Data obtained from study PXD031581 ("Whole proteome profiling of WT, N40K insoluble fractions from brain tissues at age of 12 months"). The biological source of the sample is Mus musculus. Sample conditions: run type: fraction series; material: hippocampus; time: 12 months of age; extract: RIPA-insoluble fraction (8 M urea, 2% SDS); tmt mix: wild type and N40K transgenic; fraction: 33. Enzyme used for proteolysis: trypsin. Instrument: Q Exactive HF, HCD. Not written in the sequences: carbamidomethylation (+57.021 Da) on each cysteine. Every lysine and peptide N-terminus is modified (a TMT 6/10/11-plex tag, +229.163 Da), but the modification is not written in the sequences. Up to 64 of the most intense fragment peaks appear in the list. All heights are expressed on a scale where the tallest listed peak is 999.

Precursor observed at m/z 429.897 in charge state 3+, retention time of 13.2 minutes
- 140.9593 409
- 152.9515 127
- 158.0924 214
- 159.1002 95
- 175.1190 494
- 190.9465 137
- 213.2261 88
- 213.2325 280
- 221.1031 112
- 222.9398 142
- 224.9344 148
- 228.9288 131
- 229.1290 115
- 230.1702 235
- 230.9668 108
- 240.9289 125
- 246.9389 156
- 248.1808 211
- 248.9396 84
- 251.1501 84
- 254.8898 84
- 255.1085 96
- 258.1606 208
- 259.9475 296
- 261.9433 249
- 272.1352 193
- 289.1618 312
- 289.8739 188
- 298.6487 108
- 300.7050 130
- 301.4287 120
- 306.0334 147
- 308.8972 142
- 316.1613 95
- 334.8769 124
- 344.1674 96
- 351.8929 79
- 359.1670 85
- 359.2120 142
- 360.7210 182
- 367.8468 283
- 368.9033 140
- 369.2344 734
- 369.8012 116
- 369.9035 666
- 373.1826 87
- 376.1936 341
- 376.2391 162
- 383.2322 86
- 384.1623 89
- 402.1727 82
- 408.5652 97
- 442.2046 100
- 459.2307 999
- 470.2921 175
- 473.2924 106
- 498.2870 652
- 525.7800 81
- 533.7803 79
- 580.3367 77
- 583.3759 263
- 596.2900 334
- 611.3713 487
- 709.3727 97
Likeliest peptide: ERLHM[Oxidation]SNR (confidence 99%)
Modifications: oxidation on M5
Molecular formula: C49[13C]4H91N18[15N]O16S
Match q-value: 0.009
Fragment ions: 175.1190 is y1; 289.1618 is y2; 376.1936 is y3; 359.2120 is b1; 258.1606 is b2^2; 383.2322 is b4^2; 158.0924 is y1-NH3; 272.1352 is y2-NH3; 359.1670 is y3-NH3; 459.2307 is y4-CH4SO; 596.2900 is y5-CH4SO; 709.3727 is y6-CH4SO; 498.2870 is b2-NH3; 611.3713 is b3-NH3; 408.5652 is prec-CH4SO^3; 230.1702 is intact tag